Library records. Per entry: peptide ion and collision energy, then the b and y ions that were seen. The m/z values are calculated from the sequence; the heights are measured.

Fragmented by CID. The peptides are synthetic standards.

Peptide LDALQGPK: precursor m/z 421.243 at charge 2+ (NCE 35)
147.113	1	y1
215.126	1	y4 2+
229.118	37	b2
244.166	3	y2
300.155	12	b3
301.187	23	y3
307.187	2	y6 2+
364.701	1	y7 2+
413.239	7	b4
429.246	15	y4
541.298	7	b5
542.330	19	y5
598.320	1	b6
613.367	100	y6
695.372	1	b7
728.394	23	y7

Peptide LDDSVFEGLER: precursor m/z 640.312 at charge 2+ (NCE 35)
229.118	3	b2
302.158	2	y5 2+
304.162	5	y2
344.145	6	b3
417.246	7	y3
425.227	1	y7 2+
431.177	6	b4
474.267	30	y4
526.256	2	y9 2+
530.246	26	b5
583.770	1	y10 2+
603.310	23	y5
677.314	6	b6
750.378	100	y6
806.357	11	b7
849.446	15	y7
863.378	2	b8
936.479	10	y8
976.462	5	b9
1051.505	16	y9
1105.505	3	b10
1166.532	3	y10

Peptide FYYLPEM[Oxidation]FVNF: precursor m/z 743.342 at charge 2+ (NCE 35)
280.129	12	y2
311.139	10	b2
379.198	3	y3
474.202	56	b3
526.266	14	y4
587.286	50	b4
673.301	8	y5
684.339	5	b5
802.344	3	y6
813.382	6	b6
899.397	100	y7
960.417	10	b7
1012.481	13	y8
1107.486	4	b8
1175.544	8	y9
1206.554	21	b9
1320.597	6	b10
1338.608	1	y10

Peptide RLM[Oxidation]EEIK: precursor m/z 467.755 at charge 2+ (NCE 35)
147.113	10	y1
260.197	54	y2
270.192	1	b2
273.639	1	b4 2+
333.162	1	y5 2+
338.160	3	b5 2+
389.239	5	y3
417.228	4	b3
518.282	1	y4
546.270	11	b4
665.317	1	y5
675.313	100	b5
778.401	1	y6
788.397	37	b6

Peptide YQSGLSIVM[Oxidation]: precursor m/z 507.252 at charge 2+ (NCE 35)
166.053	32	y1
265.122	45	y2
292.129	5	b2
378.206	14	y3
379.161	8	b3
436.183	7	b4
465.238	100	y4
549.267	91	b5
578.322	2	y5
635.343	5	y6
636.299	11	b6
722.375	5	y7
749.383	42	b7
848.451	36	b8
850.434	1	y8

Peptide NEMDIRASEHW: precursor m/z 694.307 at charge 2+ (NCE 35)
205.097	7	y1
244.093	8	b2
315.138	2	y5 2+
342.156	8	y2
375.133	3	b3
380.176	3	b6 2+
393.188	2	y6 2+
449.730	5	y7 2+
459.211	5	b8 2+
471.199	18	y3
490.160	16	b4
507.244	7	y8 2+
558.231	6	y4
572.764	24	y9 2+
592.262	100	b10 2+
603.244	7	b5
629.268	35	y5
637.285	6	y10 2+
759.345	25	b6
785.369	15	y6
830.383	4	b7
898.453	12	y7
917.415	6	b8
1013.480	6	y8
1046.457	26	b9
1144.520	5	y9
1183.516	13	b10
1273.563	1	y10

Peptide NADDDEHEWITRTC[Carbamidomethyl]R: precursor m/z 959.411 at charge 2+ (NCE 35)
301.114	1	b3
335.150	2	y2
399.138	1	b7 2+
416.141	1	b4
436.197	5	y3
463.660	1	b8 2+
496.758	5	y7 2+
531.168	1	b5
561.280	2	y8 2+
592.298	1	y4
613.241	1	b10 2+
629.809	39	y9 2+
660.211	1	b6
663.765	1	b11 2+
693.346	1	y5
694.330	100	y10 2+
751.844	90	y11 2+
792.340	1	b13 2+
797.270	4	b7
806.430	2	y6
809.357	80	y12 2+
866.871	13	y13 2+
872.355	4	b14 2+
902.389	7	y14 2+
926.312	16	b8
992.509	16	y7
1112.392	4	b9
1121.552	2	y8
1225.476	3	b10
1258.611	1	y9
1326.523	1	b11
1387.654	1	y10
1482.624	2	b12
1583.672	1	b13
1743.703	1	b14

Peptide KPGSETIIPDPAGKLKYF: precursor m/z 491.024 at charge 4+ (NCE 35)
142.092	1	b3 2+
166.086	1	y1
226.155	1	b2
229.126	1	y3 2+
250.129	1	b5 2+
283.176	1	b3
300.653	1	b6 2+
308.516	1	y8 3+
329.150	1	y2
349.715	1	y5 2+
357.195	6	b7 2+
370.208	1	b4
378.226	1	y6 2+
379.210	20	y10 3+
413.737	24	b8 2+
413.745	24	y7 2+
416.904	18	y11 3+
454.599	2	y12 3+
457.245	1	y3
462.263	3	b9 2+
462.271	3	y8 2+
464.589	1	b14 3+
499.251	1	b5
519.777	1	b10 2+
519.785	1	y9 2+
531.296	1	y14 3+
544.982	1	b16 3+
568.303	100	b11 2+
568.311	100	y10 2+
599.337	1	b17 3+
600.299	5	b6
624.853	17	y11 2+
632.333	1	b13 2+
681.395	3	y12 2+
696.380	1	b14 2+
698.424	16	y5
713.383	21	b7
731.919	1	y13 2+
755.445	1	y6
826.467	3	b8
826.482	3	y7
923.520	1	b9
923.535	1	y8

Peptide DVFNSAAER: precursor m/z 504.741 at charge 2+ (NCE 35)
175.119	7	y1
215.103	28	b2
267.138	1	y5 2+
304.162	10	y2
362.171	12	b3
375.199	30	y3
397.693	56	y7 2+
446.236	16	y4
447.227	5	y8 2+
476.214	13	b4
533.268	26	y5
563.246	12	b5
634.283	12	b6
647.311	37	y6
705.320	4	b7
794.379	100	y7
834.363	5	b8
893.448	1	y8

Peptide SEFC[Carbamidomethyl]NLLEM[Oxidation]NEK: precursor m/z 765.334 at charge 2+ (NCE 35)
217.082	1	b2
276.155	2	y2
364.150	5	b3
390.184	11	y6 2+
390.198	11	y3
503.747	1	y8 2+
524.181	6	b4
537.234	36	y4
583.763	4	y9 2+
638.224	4	b5
657.297	100	y10 2+
666.276	70	y5
721.818	3	y11 2+
751.308	23	b6
779.360	62	y6
864.392	18	b7
892.444	17	y7
993.435	11	b8
1006.487	32	y8
1140.470	9	b9
1166.518	18	y9
1254.513	4	b10
1313.586	7	y10
1383.556	9	b11

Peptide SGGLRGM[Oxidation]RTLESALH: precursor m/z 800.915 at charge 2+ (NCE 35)
269.161	1	y2
315.166	1	b4
340.198	1	y3
416.216	1	b8 2+
427.230	3	y4
466.740	1	b9 2+
471.267	2	b5
523.282	1	b10 2+
528.289	1	b6
537.274	1	y9 2+
556.273	7	y5
565.785	1	y10 2+
587.803	7	b11 2+
631.320	1	b12 2+
643.835	1	y11 2+
666.838	3	b13 2+
669.357	2	y6
675.324	1	b7
700.377	100	y12 2+
723.380	14	b14 2+
728.888	1	y13 2+
757.399	1	y14 2+
831.425	1	b8
926.505	1	y8
932.473	1	b9
1045.557	1	b10
1073.541	1	y9
1130.562	2	y10
1174.600	2	b11
1261.632	1	b12
1286.663	1	y11
1332.669	1	b13
1399.747	1	y12
1445.753	1	b14

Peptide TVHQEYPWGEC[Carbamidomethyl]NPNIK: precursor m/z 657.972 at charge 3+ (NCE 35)
201.123	1	b2
236.150	1	y4 2+
260.197	1	y2
293.171	1	y5 2+
298.145	1	b5 2+
338.182	2	b3
373.187	10	y6 2+
374.240	2	y3
379.677	1	b6 2+
428.203	16	b7 2+
437.708	5	y7 2+
466.219	30	y8 2+
466.241	30	b4
471.293	39	y4
521.243	40	b8 2+
549.754	29	b9 2+
559.258	2	y9 2+
585.336	29	y5
595.283	8	b5
607.785	100	y10 2+
614.275	58	b10 2+
689.316	8	y11 2+
694.290	31	b11 2+
745.366	49	y6
751.312	42	b12 2+
758.347	60	b6
799.838	6	b13 2+
855.400	6	b7
856.860	6	b14 2+
874.409	17	y7
886.396	3	y14 2+
913.402	68	b15 2+
931.430	66	y8
935.931	1	y15 2+
1041.479	28	b8
1098.500	6	b9
1117.510	8	y9
1214.562	2	y10
1227.543	5	b10
1387.574	1	b11
1501.616	1	b12